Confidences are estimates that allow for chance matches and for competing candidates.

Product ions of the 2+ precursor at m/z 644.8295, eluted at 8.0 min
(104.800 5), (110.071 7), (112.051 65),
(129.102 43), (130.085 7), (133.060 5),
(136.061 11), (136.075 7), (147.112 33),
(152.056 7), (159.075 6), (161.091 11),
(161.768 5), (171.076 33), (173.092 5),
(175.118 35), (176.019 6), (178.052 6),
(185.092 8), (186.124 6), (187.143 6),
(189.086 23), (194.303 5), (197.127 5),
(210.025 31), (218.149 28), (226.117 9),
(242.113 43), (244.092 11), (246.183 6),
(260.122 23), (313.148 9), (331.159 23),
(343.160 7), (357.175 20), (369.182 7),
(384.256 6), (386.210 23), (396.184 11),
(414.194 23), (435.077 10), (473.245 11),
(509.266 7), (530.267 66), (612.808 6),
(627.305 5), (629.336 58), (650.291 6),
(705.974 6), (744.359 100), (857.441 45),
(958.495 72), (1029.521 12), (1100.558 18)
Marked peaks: internal-SA at 159.075, a2 at 161.091, b2-H2O at 171.076, internal-AT at 173.092, y1 at 175.118, internal-SP at 185.092, b2 at 189.086, b3-H2O at 242.113, b3 at 260.122, b4-H2O at 313.148, b4 at 331.159, y3-NH3 at 369.182, y3 at 386.210, b5-H2O at 414.194, y4 at 473.245, y5 at 530.267, y6 at 629.336, y7 at 744.359, y8 at 857.441, y9 at 958.495, y10 at 1029.521, y11 at 1100.558
Possible identities:
1. TSAATIDVGSPNR (99%)
Chemical formula: C52H89N17O21
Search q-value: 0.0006
Protein match: EGF-like domain-containing protein (DDB_G0290059, Q54GN0)
Residues: 782-794
Neutral mass: 1287.644 Da
Residues whose order the peaks leave open: T1-S2, P11-N12

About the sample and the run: Species in the dataset: Dictyostelium discoideum and Salmonella enterica subsp. enterica serovar Typhimurium str. 14028S. Sample conditions: fraction: gel slice 2. Peptides were produced with trypsin as the protease. The fragmentation method was HCD, and the measurements were made on Q Exactive.